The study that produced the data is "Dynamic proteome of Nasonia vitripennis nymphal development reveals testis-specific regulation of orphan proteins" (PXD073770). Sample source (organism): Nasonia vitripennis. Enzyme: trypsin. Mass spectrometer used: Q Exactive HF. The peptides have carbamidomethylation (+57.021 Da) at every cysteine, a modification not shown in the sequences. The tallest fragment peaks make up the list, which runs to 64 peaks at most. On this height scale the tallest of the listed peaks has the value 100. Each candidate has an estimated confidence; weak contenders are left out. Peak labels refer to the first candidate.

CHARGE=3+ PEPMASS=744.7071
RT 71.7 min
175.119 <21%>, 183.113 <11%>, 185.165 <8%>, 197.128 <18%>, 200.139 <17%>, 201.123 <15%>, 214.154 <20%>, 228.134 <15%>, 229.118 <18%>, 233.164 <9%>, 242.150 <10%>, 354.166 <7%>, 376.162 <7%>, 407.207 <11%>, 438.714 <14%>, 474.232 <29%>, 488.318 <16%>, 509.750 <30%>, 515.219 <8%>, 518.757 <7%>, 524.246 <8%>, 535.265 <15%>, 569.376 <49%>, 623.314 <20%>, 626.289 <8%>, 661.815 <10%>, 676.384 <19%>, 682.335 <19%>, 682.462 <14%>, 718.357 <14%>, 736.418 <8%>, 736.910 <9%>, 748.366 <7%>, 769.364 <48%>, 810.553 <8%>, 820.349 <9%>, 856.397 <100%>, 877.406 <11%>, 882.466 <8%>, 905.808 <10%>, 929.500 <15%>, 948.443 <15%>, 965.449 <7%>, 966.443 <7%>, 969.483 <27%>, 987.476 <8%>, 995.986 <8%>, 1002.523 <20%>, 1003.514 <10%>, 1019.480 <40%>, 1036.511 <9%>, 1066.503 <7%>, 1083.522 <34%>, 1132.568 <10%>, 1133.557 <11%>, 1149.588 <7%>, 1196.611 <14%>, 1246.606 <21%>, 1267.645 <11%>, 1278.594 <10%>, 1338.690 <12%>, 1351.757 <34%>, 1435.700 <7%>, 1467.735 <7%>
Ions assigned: {"175.119": "y1+ +R", "407.207": "y3+ +MT", "535.265": "y4+ +Q", "682.335": "y5+ +F", "769.364": "y6+ +S", "856.397": "y7+ +S", "969.483": "y8+ +L", "1083.522": "y9+ +N", "1196.611": "y10+ +L", "1267.645": "y11+ +A", "1338.690": "y12+ +A", "1467.735": "y13+ +E", "995.986": "y18++", "242.150": "b2+ +QL", "1036.511": "b10+", "518.757": "b10++", "1149.588": "b11+ +L", "1066.503": "y9-NH3+", "987.476": "y18-NH3++", "354.166": "b3-NH3+", "748.366": "b7-NH3+", "877.406": "b8-NH3+", "438.714": "b8-H2O++", "948.443": "b9-NH3+", "474.232": "b9-H2O++", "1019.480": "b10-NH3+", "509.750": "b10-H2O++", "1132.568": "b11-NH3+", "1246.606": "b12-NH3+", "623.314": "b12-H2O++", "214.154": "a2+", "183.113": "internal LS-H2O", "200.139": "internal LN-CO", "201.123": "internal LS", "228.134": "internal LN"}
Match: QLEASVHEAALNLSSFQMTR
Confidence: 0.99
Precursor mass error: -0.4 ppm; Bond coverage: 13 of 19; Protein match: m7GpppX diphosphatase (100121865, A0A7M7GFC5); Residues: 36-55; Order not fixed by the main ion series: Q1-L2, E3-H7, M18-T19